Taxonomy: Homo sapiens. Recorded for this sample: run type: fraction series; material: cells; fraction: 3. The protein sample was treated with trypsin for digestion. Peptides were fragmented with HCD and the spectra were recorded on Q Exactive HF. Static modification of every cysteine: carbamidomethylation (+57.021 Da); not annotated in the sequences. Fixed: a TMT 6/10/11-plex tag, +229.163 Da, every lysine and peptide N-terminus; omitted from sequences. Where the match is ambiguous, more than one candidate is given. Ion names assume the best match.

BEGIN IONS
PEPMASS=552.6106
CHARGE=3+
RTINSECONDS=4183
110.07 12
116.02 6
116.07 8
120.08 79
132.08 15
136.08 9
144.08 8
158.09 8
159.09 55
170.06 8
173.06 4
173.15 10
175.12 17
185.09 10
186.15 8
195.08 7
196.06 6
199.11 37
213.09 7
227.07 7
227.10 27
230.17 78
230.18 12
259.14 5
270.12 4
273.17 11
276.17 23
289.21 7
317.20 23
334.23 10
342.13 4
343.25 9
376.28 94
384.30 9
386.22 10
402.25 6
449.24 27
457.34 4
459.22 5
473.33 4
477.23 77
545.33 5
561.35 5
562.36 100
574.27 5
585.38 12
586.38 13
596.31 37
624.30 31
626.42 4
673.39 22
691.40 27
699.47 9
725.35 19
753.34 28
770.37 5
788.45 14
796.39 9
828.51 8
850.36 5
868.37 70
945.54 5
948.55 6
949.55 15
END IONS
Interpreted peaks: 376.28 (y1) | 562.36 (y2) | 691.40 (y3) | 788.45 (y4) | 317.20 (b1) | 477.23 (b2) | 624.30 (b3) | 753.34 (b4) | 868.37 (b5) | 545.33 (y2-NH3) | 273.17 (y2-NH3²⁺) | 673.39 (y3-H2O) | 459.22 (b2-H2O) | 850.36 (b5-H2O) | 289.21 (a1) | 449.24 (a2) | 596.31 (a3) | 725.35 (a4) | 185.09 (DP-CO internal) | 199.11 (PE-CO internal) | 213.09 (DP internal) | 227.10 (PE internal) | 342.13 (EDP internal) | 120.08 (Imm-F) | 159.09 (Imm-W) | 230.17 (cleaved tag)
Assignment: SCFEDPEWK
Certainty: 99%
Modified residues: only the fixed ones
Chemical formula: C69[13C]8H112N14[15N]2O22S
Calculated monoisotopic mass: 1654.8067 Da
Error: +2.0 ppm
Intensity explained: 74%
Backbone bonds with an ion: 8 of 8
Residues the ladder does not order: none